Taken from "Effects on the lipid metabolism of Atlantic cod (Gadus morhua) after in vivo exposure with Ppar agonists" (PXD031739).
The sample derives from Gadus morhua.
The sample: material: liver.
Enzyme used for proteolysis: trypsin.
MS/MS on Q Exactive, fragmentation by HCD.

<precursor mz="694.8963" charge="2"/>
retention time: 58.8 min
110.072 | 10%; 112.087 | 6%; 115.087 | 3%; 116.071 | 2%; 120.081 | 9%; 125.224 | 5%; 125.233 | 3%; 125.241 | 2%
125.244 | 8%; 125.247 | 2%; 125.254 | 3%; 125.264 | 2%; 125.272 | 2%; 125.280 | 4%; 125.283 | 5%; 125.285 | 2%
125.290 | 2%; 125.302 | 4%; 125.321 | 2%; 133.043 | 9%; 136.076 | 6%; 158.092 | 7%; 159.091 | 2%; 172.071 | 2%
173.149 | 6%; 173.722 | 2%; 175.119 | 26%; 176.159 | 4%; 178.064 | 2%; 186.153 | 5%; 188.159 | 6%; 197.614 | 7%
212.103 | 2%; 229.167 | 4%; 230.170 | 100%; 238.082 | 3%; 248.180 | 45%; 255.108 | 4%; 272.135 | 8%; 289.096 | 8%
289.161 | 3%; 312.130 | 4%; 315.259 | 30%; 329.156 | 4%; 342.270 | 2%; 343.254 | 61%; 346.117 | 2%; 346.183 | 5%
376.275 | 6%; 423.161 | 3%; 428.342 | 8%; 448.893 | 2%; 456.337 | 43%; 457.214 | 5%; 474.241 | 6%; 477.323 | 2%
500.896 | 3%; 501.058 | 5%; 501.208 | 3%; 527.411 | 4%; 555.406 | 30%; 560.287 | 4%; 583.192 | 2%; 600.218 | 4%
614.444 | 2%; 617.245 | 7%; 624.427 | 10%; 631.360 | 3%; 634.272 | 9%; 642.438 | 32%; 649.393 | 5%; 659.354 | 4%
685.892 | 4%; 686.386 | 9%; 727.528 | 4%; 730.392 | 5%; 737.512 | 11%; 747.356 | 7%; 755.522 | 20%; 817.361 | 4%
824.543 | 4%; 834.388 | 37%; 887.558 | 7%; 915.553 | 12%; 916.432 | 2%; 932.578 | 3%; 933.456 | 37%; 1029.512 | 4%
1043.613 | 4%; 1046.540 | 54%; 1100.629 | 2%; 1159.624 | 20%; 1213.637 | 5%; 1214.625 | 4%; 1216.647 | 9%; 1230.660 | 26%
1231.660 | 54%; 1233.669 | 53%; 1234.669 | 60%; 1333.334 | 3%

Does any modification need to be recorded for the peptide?
Yes. Present: a TMT 6/10/11-plex tag on the N-terminus and carbamidomethylation on C6.

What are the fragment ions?
y1 +R at 175.119 | y2 +N at 289.161 | y3 +G at 346.183 | y4 +Q at 474.241 | y5 +C[+57.0215] at 634.272 | y6 +L at 747.356 | y7 +S at 834.388 | y8 +V at 933.456 | y9 +L at 1046.540 | b1 +[+229.1629]-L at 343.254 | b2 +L at 456.337 | b3 +V at 555.406 | b4 +S at 642.438 | b5 +L at 755.522 | b6 +C[+57.0215] at 915.553 | b7 +Q at 1043.613 | b8 +G at 1100.629 | y1-NH3 at 158.092 | y2-NH3 at 272.135 | y3-NH3 at 329.156 | y4-NH3 at 457.214 | y5-NH3 at 617.245 | y7-NH3 at 817.361 | y8-NH3 at 916.432 | y9-NH3 at 1029.512 | b4-H2O at 624.427 | b5-H2O at 737.512 | a1 at 315.259 | a2 at 428.342 | a3 at 527.411 | a4 at 614.444 | a5 at 727.528 | a6 at 887.558 | precursor-H2O 2+ at 685.892 | precursor-NH3 2+ at 686.386 | internal GN at 172.071 | internal C[+57.0215]Q at 289.096 | internal C[+57.0215]QG at 346.117 | Imm-R-NH3 at 112.087 | Imm-C(cam) at 133.043 | intact tag at 230.170

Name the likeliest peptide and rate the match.
[+229.1629]-LLVSLC[+57.0215]QGNR 0.99

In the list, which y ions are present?
y1, y2, y3, y4, y5, y6, y7, y8 and y9.

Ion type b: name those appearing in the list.
b1, b2, b3, b4, b5, b6, b7 and b8.

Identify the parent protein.
Annexin (anxa11b, A0A8C5CJR7), residues 351 to 360.

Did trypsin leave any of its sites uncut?
None were missed.